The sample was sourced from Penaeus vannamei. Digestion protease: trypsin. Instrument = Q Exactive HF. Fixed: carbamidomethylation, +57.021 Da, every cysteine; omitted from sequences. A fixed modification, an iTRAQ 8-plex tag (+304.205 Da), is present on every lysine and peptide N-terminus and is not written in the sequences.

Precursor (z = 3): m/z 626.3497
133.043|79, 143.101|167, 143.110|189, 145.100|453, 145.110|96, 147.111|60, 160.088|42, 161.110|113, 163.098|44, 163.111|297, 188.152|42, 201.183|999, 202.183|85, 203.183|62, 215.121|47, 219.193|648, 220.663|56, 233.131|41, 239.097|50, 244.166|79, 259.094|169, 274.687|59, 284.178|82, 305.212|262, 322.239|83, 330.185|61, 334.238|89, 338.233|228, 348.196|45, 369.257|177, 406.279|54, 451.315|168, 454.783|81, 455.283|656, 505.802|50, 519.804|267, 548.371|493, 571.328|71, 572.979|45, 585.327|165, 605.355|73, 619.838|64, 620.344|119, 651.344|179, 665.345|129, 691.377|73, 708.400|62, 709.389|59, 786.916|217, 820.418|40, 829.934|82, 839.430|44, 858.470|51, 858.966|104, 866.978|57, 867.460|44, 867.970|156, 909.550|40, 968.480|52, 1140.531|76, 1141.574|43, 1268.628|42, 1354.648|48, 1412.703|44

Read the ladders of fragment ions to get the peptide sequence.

For the precursor at m/z 626.3497 in charge state 3+, the neutral mass is 1876.027 Da.

From the C-terminus, the y series, with water plus one proton (19.018) as its origin:
y1 451.315: +432.297 = K(+304.21)
y2 548.371: +97.056 = P
y3 708.400: +160.029 = C(+57.02)
y4 839.430: +131.030 = M
y5 968.480: +129.050 = E
y7 1140.531: +172.051 = possibly D + G (order not shown)
From: last y ion; to: whole peptide (MH+); difference: 736.50 = K(+304.21) with the terminal +304.21

Result: K[gap 172.051]EMCPK, incomplete where a mass is shown.

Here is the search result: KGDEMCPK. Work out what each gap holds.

Gap 172.051 -> GD (172.048)
Calculated mass 1876.031 Da; observed 1876.027 Da.

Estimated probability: 99%
Fragment ions:
y1	451.315
y2	548.371
y2^2	274.687
y3	708.400
y4	839.430
y5	968.480
y7	1140.531
b1^2	369.257
b3	909.550
b3^2	455.283
b4^2	519.804
b5^2	585.327
b6^2	665.345
y3-NH3	691.377
precursor-H2O^3	620.344
Imm-C(cam)	133.043
cleaved tag	305.212